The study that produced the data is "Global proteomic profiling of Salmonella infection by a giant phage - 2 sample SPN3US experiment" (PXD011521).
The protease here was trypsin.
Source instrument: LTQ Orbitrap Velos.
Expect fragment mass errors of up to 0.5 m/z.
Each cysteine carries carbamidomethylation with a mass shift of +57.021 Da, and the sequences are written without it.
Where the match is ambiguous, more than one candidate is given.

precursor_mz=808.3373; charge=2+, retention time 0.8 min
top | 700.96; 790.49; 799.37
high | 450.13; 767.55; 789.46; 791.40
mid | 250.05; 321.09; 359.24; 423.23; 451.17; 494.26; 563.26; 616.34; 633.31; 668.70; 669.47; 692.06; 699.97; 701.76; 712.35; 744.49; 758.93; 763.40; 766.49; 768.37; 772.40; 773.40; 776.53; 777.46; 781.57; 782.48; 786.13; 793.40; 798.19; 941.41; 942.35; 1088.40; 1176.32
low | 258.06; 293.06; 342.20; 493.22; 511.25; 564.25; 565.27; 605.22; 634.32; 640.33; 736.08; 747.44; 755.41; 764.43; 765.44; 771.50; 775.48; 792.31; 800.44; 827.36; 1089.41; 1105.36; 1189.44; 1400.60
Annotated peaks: 423.23 [y3] | 494.26 [y4] | 565.27 [y5] | 712.35 [y6] | 827.36 [y7] | 941.41 [y8] | 1088.40 [y9] | 1189.44 [y10] | 1400.60 [y12] | 700.96 [y12++] | 744.49 [y13++] | 789.46 [b7] | 258.06 [y2-H2O] | 692.06 [y12-H2O++] | 511.25 [b5-NH3] | 772.40 [b7-NH3] | 1105.36 [b10-NH3] | 799.37 [p-H2O++] | 942.35 [y8 13C] | 1089.41 [y9 13C]
What it could be:
#1 QSPNTM(ox)NDM(ox)AAFEK	confident, 99%
Error: -3.3 ppm; Intensity explained: 41%; Backbone bonds with an ion: 10 of 13; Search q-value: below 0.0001; Stretches of unproven order: P3-N4, F12-K14